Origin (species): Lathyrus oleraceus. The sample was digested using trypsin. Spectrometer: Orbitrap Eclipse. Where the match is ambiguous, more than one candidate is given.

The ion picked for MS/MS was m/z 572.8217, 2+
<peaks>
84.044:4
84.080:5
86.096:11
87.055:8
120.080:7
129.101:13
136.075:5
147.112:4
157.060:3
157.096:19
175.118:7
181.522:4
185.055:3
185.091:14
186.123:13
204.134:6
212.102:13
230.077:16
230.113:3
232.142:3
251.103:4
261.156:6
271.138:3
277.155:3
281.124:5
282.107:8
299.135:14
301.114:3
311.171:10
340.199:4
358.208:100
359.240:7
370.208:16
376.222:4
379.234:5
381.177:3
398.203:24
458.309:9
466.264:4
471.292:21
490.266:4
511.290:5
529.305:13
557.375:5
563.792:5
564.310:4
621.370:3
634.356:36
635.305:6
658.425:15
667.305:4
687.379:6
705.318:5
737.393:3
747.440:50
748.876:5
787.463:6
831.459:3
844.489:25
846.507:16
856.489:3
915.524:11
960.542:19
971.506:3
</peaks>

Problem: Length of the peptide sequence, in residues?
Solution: Number of residues: 11.

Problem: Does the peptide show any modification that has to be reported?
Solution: No, there is none to report.

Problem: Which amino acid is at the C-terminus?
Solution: Lysine, written K.

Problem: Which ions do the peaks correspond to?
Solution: y1 +K at 147.112, y2 +G at 204.134, y3 +G at 261.156, y4 +P at 358.208, y5 +L at 471.292, y6 +Y at 634.356, y7 +I at 747.440, y8 +V at 846.507, y9 +N at 960.542, y10^2+ +P at 529.305, b2 +SP at 185.091, b3 +N at 299.135, b4 +V at 398.203, b5 +I at 511.290, y1-H2O at 129.101, y2-H2O at 186.123, y4-H2O at 340.199, b3-H2O at 281.124, b3-NH3 at 282.107, b4-NH3 at 381.177, a2 at 157.096, a3 at 271.138, a4 at 370.208, precursor-NH3^2+ at 564.310, internal PN at 212.102, internal IY at 277.155, internal PNV at 311.171, internal VIY at 376.222, internal NVIY at 490.266, immonium K-NH3 at 84.080, immonium L/I at 86.096, immonium N at 87.055, immonium Y at 136.075

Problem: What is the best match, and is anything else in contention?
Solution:
1. SPNVIYLPGGK 99%